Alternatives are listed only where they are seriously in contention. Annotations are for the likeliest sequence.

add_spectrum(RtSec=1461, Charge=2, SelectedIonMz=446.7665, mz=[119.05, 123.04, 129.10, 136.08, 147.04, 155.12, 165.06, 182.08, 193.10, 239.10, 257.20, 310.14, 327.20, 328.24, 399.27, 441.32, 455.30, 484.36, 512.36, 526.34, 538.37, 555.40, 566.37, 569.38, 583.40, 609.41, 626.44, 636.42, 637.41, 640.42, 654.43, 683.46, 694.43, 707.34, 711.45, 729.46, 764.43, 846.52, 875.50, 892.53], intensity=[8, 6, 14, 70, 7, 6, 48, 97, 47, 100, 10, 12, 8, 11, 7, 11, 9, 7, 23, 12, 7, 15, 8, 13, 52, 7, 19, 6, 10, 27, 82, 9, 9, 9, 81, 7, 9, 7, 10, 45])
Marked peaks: 239.10 [y_2], 182.08 [y_1], 654.43 [b_7], 711.45 [b_8], 136.08 [immonium Y], 583.40 [b_6], 892.53 [precursor], 512.36 [b_5], 626.44 [a_7], 555.40 [a_6], 310.14 [y_3], 441.32 [b_4], 328.24 [b_3], 637.41 [b_7-NH3], 257.20 [b_2], 683.46 [a_8], 694.43 [b_8-NH3], 764.43 [y_8], 327.20 [internal ALAA], 566.37 [b_6-NH3], 484.36 [a_5], 636.42 [b_7-H2O]
ID: KKALAAAGY (prob. 99%)
Mods: none | Molecular formula: C41H69N11O11 | Calculated mass: 891.5178 Da | Mass error: +0.7 ppm | Backbone bonds with an ion: 8 of 8 | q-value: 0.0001

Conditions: The origin of the sample is Homo sapiens. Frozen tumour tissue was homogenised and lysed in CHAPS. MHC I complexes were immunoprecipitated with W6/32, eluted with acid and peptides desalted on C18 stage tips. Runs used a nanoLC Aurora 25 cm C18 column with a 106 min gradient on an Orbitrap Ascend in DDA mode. No protease was used to prepare these peptides. Spectra from Orbitrap Ascend.